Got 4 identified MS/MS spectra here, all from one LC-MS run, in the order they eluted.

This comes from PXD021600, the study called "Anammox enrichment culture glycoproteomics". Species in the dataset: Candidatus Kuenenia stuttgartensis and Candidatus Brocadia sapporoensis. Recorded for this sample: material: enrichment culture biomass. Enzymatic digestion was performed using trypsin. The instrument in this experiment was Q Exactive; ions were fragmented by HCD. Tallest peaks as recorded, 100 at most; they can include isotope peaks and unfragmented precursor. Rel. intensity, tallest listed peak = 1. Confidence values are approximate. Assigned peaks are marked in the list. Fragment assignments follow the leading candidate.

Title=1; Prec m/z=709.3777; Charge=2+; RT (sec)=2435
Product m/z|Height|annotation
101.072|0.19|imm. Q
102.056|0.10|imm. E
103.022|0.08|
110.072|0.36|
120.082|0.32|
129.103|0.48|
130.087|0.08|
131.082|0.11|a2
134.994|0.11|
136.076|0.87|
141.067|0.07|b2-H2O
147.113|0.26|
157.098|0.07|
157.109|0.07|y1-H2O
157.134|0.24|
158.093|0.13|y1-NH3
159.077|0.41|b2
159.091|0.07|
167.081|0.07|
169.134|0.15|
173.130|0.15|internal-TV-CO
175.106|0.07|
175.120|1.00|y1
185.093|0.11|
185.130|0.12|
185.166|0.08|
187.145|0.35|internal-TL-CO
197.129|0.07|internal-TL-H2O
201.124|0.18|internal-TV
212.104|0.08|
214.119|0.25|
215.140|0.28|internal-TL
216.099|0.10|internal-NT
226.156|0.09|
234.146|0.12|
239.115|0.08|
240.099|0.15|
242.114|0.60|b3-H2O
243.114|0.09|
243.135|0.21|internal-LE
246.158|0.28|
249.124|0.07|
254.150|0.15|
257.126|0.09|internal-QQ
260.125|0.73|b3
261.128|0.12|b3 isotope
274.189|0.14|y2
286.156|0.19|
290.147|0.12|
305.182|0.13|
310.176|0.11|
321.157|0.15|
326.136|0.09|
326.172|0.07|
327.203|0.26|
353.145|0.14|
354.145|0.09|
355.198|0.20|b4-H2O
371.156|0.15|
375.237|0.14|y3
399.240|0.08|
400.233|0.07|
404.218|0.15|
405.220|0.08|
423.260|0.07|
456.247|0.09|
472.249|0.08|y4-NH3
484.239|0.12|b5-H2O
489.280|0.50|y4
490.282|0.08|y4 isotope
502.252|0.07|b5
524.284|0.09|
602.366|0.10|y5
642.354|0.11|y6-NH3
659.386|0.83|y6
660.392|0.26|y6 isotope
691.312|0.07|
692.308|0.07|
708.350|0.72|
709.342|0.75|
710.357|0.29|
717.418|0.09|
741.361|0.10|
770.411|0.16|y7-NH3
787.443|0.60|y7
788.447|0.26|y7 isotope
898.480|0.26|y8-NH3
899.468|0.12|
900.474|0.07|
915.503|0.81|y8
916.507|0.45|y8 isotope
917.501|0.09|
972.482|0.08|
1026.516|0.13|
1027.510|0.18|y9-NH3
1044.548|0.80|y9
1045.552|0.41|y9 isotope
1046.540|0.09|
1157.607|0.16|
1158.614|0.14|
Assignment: TGTLEQQGINTVR isolated at M+1
Confidence: high, 99%
Close rivals: n/a
Modified residues: none
Theoretical neutral mass: 1415.7369 Da
Intensity explained: 54%
Bond coverage: 11 of 12
Protein: Transketolase (tktA, Q1Q778)
Species: Kuenenia stuttgartiensis
Stretches of unproven order: T1-G2

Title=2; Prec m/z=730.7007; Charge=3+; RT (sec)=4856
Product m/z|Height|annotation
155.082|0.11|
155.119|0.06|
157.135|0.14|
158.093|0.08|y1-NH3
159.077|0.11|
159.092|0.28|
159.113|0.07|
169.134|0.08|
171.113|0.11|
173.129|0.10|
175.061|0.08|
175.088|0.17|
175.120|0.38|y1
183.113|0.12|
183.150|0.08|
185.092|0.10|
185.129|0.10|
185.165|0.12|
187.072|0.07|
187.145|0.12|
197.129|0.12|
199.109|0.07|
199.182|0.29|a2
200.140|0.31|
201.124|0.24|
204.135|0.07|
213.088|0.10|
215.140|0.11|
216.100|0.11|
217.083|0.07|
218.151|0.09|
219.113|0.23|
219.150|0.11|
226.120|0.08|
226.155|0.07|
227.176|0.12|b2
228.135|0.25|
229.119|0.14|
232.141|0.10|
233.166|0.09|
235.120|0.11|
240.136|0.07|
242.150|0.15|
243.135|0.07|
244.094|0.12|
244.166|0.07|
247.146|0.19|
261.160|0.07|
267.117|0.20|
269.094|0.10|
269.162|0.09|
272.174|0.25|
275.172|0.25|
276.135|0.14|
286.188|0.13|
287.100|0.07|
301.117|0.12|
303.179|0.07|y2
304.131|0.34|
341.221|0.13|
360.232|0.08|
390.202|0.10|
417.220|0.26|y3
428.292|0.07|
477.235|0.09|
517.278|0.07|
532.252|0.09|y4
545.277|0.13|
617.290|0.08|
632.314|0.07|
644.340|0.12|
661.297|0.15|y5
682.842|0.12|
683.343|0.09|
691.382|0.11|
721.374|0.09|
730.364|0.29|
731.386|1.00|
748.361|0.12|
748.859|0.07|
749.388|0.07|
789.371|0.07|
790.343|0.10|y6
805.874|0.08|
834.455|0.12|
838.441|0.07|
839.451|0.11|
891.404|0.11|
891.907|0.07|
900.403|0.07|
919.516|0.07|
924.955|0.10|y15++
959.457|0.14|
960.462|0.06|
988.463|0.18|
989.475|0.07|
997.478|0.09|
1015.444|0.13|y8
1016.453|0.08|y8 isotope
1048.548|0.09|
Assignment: LLDPPLHEFLPQEEN(+0.98)NQR
Confidence: fairly high, 90%
Close rivals: LLDPPLHEFLPQEENN(+0.98)QR - very low, 10%
Positional isomers that this scan does not fully resolve.
Modified residues: deamidation on N15
Theoretical neutral mass: 2189.0753 Da
Intensity explained: 14%
Bond coverage: 9 of 17
Protein: Pyruvate, phosphate dikinase (ppsA, Q1Q177)
Species: Kuenenia stuttgartiensis
Stretches of unproven order: P4-L10, P11-Q12

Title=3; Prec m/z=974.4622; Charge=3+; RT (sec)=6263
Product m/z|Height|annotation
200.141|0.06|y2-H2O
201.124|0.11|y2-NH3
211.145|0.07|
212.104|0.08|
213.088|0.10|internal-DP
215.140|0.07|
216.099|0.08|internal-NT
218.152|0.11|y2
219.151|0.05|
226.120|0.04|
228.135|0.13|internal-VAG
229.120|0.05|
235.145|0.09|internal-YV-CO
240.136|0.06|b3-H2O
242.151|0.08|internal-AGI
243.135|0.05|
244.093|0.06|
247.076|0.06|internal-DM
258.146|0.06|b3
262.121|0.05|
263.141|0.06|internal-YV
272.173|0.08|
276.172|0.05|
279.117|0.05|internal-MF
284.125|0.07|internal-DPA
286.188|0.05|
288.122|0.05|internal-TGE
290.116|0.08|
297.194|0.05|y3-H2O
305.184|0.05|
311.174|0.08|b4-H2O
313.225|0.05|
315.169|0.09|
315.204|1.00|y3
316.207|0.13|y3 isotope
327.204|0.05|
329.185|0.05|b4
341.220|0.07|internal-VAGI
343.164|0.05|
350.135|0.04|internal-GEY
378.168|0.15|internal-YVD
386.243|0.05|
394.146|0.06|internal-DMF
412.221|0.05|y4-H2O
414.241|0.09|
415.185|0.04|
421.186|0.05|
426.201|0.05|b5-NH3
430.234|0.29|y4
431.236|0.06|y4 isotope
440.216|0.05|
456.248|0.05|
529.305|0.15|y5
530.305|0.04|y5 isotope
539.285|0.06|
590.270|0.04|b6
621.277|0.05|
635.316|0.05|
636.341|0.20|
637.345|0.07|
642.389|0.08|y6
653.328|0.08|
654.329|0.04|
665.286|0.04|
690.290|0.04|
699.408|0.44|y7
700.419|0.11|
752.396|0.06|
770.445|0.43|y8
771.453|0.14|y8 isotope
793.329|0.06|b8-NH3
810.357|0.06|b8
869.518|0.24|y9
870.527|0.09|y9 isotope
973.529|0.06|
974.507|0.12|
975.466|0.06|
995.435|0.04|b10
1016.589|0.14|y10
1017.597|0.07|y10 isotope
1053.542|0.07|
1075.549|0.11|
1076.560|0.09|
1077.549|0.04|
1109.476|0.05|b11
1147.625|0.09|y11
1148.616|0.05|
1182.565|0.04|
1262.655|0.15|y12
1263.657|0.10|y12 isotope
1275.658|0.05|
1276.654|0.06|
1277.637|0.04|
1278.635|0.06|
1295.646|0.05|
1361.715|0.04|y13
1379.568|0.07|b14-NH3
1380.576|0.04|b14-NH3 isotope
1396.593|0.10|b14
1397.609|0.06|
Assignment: GLSANM(+15.99)GYNANTGEYVDMFVAGIVDPAK isolated at M+1
Confidence: high, 99%
Close rivals: n/a
Modified residues: oxidation on M6
Theoretical neutral mass: 2919.3419 Da
Intensity explained: 65%
Bond coverage: 19 of 27
Protein: Chaperonin GroEL (groEL, Q1PY41)
Species: Kuenenia stuttgartiensis
Stretches of unproven order: G1-S3, N5-M6, G7-Y8, N9-A10, T12-E14, A27-K28

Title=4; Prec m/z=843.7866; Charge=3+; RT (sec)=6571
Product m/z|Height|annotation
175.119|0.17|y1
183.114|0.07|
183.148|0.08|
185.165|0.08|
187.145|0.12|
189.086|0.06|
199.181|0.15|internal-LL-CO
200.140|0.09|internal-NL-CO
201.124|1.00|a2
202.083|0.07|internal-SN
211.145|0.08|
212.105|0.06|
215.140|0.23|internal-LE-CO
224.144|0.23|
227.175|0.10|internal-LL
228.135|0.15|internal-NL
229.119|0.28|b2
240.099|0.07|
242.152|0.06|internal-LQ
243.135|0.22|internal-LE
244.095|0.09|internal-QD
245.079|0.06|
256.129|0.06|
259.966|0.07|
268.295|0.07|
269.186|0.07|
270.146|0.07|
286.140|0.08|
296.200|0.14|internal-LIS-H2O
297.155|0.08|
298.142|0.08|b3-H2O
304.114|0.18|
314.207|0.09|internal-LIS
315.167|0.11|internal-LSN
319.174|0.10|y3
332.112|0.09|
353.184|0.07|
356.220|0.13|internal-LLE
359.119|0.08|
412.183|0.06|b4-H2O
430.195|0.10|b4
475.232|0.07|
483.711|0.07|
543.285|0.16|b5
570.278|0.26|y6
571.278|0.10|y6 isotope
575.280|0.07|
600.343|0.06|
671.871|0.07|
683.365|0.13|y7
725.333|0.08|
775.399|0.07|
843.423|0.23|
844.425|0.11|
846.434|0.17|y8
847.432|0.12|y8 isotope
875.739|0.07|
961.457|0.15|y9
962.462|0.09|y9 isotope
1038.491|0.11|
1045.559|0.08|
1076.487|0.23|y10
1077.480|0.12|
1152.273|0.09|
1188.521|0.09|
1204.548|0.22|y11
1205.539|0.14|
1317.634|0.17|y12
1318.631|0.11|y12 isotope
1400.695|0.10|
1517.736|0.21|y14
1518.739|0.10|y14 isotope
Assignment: DLSNLLELISLLQDDYLGGHGSR isolated at M+1
Confidence: fairly high, 90%
Close rivals: n/a
Modified residues: none
Theoretical neutral mass: 2527.2918 Da
Intensity explained: 62%
Bond coverage: 13 of 22
Stretches of unproven order: D1-L2, S3-N4, L6-I9, S10-L11, G18-H20, G21-S22